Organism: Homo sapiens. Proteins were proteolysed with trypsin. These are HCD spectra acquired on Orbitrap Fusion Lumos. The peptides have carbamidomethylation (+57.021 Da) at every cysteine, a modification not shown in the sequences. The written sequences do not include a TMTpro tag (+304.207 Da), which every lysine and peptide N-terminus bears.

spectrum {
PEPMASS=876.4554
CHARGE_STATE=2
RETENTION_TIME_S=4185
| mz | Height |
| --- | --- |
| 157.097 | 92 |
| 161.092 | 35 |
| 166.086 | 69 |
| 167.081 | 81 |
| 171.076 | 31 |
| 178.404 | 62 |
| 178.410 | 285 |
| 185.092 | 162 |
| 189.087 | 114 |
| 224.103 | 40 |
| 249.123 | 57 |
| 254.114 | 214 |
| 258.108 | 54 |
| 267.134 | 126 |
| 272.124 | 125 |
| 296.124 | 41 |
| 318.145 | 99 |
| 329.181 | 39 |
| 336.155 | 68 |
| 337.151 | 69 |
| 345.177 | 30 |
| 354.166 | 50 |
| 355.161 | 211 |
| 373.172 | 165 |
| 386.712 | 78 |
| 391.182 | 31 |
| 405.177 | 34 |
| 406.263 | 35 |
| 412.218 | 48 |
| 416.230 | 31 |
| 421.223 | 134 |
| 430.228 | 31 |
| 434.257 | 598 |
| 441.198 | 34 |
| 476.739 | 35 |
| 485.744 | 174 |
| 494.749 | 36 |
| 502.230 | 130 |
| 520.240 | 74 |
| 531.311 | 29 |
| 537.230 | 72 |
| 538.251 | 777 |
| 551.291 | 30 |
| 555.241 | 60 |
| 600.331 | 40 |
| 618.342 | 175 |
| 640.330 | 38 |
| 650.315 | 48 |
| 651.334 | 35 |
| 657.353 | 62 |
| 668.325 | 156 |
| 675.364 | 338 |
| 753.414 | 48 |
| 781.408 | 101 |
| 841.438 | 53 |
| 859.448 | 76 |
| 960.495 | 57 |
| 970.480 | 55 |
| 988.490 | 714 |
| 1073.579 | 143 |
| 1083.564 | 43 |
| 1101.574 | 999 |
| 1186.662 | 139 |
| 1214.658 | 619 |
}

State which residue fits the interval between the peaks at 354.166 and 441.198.
The gap comes to 87.032. The residue that fits is serine (S), residue mass 87.032.

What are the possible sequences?
EPSGPSELIPSSTF
Assignment confidence: very strong

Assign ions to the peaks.
int. PS-CO 157.10
int. ST-CO 161.09
y1 166.09
int. PS-H2O 167.08
int. ST-H2O 171.08
int. PS 185.09
int. ST 189.09
y2-H2O 249.12
int. PSS-H2O 254.11
y2 267.13
int. PSS 272.12
y3-H2O 336.16
y3 354.17
int. PSST 373.17
a1 406.26
b1 434.26
y4 441.20
y5-H2O 520.24
b2 531.31
y5 538.25
int. PSGPSE 555.24
b3-H2O 600.33
b3 618.34
y6 651.33
b4-H2O 657.35
b4 675.36
b6-H2O 841.44
b6 859.45
a7 960.50
b7-H2O 970.48
b7 988.49
a8 1073.58
b8-H2O 1083.56
b8 1101.57
a9 1186.66
b9 1214.66

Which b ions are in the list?
b1, b2, b3, b4, b6, b7, b8 and b9.